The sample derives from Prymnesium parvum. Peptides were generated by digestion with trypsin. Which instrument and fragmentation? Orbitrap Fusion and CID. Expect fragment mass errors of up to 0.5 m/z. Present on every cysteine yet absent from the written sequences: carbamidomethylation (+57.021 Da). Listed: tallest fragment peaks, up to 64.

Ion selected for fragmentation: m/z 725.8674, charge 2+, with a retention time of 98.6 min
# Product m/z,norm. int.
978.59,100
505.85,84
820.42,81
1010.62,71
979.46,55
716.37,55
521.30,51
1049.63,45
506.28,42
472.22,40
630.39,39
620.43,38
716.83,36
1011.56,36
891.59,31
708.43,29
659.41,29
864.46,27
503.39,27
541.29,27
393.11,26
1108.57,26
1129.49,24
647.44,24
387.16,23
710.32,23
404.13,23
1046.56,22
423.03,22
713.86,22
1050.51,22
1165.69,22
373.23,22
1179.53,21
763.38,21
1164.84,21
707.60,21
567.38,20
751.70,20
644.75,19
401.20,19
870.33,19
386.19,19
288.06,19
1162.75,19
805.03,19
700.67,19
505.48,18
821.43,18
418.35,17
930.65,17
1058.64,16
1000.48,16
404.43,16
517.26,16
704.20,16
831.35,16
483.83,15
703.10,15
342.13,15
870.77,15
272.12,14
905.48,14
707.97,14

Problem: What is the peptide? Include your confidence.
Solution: TAVADELMVQAFR - 95%

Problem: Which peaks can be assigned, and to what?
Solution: {"272.12": "b3", "393.11": "y3", "521.30": "y4", "620.43": "y5", "716.37": "parent-H2O^2", "831.35": "b8", "864.46": "y7", "1058.64": "b10", "1108.57": "y9", "1129.49": "b11", "1179.53": "y10"}

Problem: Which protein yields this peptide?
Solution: Solute carrier family 40 protein (AB1Y20_005768, A0AB34J2S7), residues 258 to 270.

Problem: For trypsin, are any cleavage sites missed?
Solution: Missed sites: 0.

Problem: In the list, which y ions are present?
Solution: y3, y4, y5, y7, y9 and y10.